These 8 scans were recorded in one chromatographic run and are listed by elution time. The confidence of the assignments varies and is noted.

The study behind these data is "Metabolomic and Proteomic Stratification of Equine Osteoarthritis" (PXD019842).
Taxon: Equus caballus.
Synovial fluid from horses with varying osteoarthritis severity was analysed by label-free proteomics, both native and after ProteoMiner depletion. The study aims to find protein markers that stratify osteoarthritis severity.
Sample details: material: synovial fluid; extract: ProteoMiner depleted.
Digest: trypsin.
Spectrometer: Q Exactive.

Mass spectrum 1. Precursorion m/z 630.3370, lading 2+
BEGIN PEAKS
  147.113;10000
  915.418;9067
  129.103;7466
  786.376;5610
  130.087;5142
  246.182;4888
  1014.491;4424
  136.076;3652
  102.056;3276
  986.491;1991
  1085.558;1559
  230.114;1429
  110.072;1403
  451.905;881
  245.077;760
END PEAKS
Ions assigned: 102.06 is imm. E, 129.10 is y1-H2O, 130.09 is y1-NH3, 147.11 is y1, 245.08 is int DE, 246.18 is y2, 786.38 is b6, 915.42 is b7, 986.49 is a8, 1014.49 is b8
Peptide candidates: {"(cam)-RQEVTDEVVK": "30%", "anything else": "70%"}

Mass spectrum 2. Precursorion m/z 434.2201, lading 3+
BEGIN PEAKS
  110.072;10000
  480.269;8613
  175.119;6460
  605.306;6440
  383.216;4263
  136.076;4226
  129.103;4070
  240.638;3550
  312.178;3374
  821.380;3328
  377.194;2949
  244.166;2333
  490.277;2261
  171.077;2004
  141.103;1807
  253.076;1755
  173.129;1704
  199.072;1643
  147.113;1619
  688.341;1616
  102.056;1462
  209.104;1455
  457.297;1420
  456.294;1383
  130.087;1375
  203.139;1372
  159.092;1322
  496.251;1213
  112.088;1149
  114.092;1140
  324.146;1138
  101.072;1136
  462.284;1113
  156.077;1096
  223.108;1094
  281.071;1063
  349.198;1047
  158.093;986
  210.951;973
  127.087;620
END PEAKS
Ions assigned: 110.07 is imm. H, 112.09 is imm. R-NH3, 136.08 is imm. Y, 158.09 is y1-NH3, 175.12 is y1, 209.10 is int AH, 240.64 is y4^2, 312.18 is y2, 349.20 is a2, 377.19 is b2, 383.22 is y3, 462.28 is a3, 480.27 is y4, 490.28 is b3, 605.31 is b4, 688.34 is b5-H2O, 821.38 is b6
Peptide candidates: {"(cam)-RYIDTDPAHR": "65%", "anything else": "35%"}

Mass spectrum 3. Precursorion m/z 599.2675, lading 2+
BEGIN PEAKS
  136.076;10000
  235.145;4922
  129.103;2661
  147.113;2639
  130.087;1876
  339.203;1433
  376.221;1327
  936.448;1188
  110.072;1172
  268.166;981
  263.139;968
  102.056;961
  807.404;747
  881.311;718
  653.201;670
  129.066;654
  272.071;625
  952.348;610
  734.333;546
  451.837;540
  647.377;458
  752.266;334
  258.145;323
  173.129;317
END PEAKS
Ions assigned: 102.06 is imm. E, 110.07 is imm. H, 129.10 is y1-H2O, 130.09 is y1-NH3, 147.11 is y1, 272.07 is b3, 653.20 is b6, 752.27 is b7, 881.31 is b8, 952.35 is b9
Peptide candidates: {"C(pyrocam)GAEDHVEAVK": "70%", "anything else": "30%"}

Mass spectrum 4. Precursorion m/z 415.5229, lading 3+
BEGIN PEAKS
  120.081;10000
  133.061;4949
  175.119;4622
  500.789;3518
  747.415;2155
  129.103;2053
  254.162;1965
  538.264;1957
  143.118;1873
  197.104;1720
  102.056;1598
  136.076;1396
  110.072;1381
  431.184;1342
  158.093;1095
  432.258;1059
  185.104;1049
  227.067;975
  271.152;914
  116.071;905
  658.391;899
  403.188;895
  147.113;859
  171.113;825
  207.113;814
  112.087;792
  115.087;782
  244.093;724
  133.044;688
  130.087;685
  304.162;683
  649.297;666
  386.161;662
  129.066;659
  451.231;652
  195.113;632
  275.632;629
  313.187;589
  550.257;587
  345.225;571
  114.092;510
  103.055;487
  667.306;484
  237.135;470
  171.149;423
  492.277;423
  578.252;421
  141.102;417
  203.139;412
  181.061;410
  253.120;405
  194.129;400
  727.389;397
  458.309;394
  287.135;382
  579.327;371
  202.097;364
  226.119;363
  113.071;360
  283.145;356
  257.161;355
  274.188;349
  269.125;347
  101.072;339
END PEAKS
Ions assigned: 102.06 is imm. E, 112.09 is imm. R-NH3, 120.08 is imm. F, 133.04 is imm. C(cam), 158.09 is y1-NH3, 175.12 is y1, 226.12 is y3^2, 271.15 is b2, 287.14 is y2-NH3, 304.16 is y2, 403.19 is a3, 431.18 is b3, 451.23 is y3, 538.26 is y4, 550.26 is a4, 578.25 is b4, 649.30 is y5-H2O, 667.31 is y5
Peptide candidates: {"(cam)-GRC(cam)FESFER": "65%", "anything else": "35%"}

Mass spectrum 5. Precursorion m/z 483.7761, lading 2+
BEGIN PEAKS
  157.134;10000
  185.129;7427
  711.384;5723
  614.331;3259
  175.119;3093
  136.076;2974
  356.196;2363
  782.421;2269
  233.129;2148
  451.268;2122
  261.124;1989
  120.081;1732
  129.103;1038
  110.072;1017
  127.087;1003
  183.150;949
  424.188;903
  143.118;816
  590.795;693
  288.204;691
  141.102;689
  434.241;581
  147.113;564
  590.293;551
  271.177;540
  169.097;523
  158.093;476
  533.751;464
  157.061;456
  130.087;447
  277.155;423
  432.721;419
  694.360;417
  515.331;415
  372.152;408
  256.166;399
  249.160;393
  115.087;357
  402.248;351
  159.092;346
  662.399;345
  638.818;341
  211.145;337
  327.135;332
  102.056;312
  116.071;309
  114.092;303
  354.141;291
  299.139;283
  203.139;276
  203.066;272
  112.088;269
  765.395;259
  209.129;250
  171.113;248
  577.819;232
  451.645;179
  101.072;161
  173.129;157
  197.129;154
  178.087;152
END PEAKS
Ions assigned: 112.09 is imm. R-NH3, 136.08 is imm. Y, 141.10 is int AP-CO, 157.13 is a2, 158.09 is y1-NH3, 169.10 is int AP, 175.12 is y1, 185.13 is b2, 233.13 is int PY-CO, 249.16 is int YL-CO, 256.17 is b3, 261.12 is int PY, 271.18 is y2-NH3, 277.16 is int YL, 288.20 is y2, 299.14 is int YY-CO, 327.14 is int YY, 356.20 is y5^2, 424.19 is int PYY, 434.24 is y3-NH3, 451.27 is y3, 614.33 is y4, 694.36 is y5-NH3, 711.38 is y5, 765.40 is y6-NH3, 782.42 is y6
Peptide candidates: {"ALAPYYLR": "99%"}
Modified residues: none
Protein: Heat shock protein beta-6 (HSPB6, A0A3Q2HPI8)

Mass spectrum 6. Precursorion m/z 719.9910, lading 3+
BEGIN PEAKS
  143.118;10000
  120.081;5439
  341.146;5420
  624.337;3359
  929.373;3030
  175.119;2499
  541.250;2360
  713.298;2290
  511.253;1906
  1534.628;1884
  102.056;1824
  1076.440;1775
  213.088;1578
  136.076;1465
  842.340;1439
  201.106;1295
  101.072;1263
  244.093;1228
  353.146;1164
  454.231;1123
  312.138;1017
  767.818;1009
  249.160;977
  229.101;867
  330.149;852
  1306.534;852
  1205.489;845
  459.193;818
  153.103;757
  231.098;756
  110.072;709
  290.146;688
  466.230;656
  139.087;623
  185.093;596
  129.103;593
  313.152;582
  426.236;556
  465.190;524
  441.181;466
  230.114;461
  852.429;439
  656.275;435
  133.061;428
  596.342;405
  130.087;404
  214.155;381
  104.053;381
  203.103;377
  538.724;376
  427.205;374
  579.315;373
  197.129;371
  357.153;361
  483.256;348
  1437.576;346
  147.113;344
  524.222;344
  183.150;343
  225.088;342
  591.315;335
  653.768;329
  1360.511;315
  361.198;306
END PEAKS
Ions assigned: 101.07 is imm. Q, 102.06 is imm. E, 104.05 is imm. M, 110.07 is imm. H, 120.08 is imm. F, 143.12 is a1, 175.12 is y1, 185.09 is int PD-CO, 201.11 is int PM-CO, 203.10 is int TE-CO, 213.09 is int PD, 229.10 is int PM, 231.10 is int TE, 244.09 is int DQ, 290.15 is y2, 312.14 is int PMT-H2O, 330.15 is int PMT, 341.15 is int PDQ, 357.15 is y6^2, 427.21 is y3, 454.23 is int PDQL, 459.19 is int PMTE, 465.19 is y8^2, 483.26 is a4, 511.25 is b4, 524.22 is y4-NH3, 538.72 is y9^2, 541.25 is y4, 596.34 is a5, 624.34 is b5, 653.77 is y11^2, 656.28 is y5, 713.30 is y6, 767.82 is y13^2, 842.34 is y7, 852.43 is b7, 929.37 is y8, 1076.44 is y9, 1205.49 is y10, 1306.53 is y11, 1437.58 is y12, 1534.63 is y13
Peptide candidates: {"(cam)-LPDQLPMTEFSEGDNHDR": "70%", "anything else": "30%"}

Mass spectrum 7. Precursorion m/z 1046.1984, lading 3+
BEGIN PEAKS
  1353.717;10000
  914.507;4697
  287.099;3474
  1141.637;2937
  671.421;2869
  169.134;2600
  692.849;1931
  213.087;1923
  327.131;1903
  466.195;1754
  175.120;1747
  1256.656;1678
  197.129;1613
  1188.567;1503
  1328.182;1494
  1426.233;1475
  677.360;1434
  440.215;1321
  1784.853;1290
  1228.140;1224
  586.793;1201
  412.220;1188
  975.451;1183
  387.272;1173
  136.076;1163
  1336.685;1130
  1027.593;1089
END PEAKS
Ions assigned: 169.13 is int PV-CO, 175.12 is y1, 197.13 is int PV, 213.09 is int PD, 327.13 is int PDN, 387.27 is y3, 440.22 is int NLPD, 671.42 is y6, 677.36 is y12^2, 914.51 is y8, 1027.59 is y9, 1141.64 is y10, 1228.14 is y21^2, 1256.66 is y11, 1328.18 is y23^2, 1336.69 is y12-NH3, 1353.72 is y12, 1426.23 is y25^2
Peptide candidates: {"NGNPVAEN(deam)FRVEEVNLPDNINEGQVLVR": "35%", "NGNPVAENFRVEEVN(deam)LPDNINEGQVLVR": "35%", "N(deam)GNPVAENFRVEEVNLPDNINEGQVLVR": "10%", "anything else": "20%"}
Same sequence; the site is what is uncertain.

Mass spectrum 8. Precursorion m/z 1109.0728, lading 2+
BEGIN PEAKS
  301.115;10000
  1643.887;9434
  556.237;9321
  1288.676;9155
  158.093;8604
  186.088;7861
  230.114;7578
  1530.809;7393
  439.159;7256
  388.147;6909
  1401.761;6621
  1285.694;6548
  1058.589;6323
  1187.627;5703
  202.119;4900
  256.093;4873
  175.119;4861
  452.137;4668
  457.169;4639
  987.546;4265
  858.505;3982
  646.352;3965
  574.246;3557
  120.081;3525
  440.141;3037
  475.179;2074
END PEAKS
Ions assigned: 158.09 is a2, 175.12 is y1, 186.09 is b2, 301.12 is b3, 388.15 is b4, 457.17 is b5-H2O, 475.18 is b5, 556.24 is b6-H2O, 574.25 is b6, 646.35 is y6, 858.51 is y8, 987.55 is y9, 1058.59 is y10, 1187.63 is y11, 1288.68 is y12, 1401.76 is y13, 1530.81 is y14, 1643.89 is y15
Peptide candidates: {"(cam)-GADSSVLELTEAELVTAEAVR": "75%", "anything else": "25%"}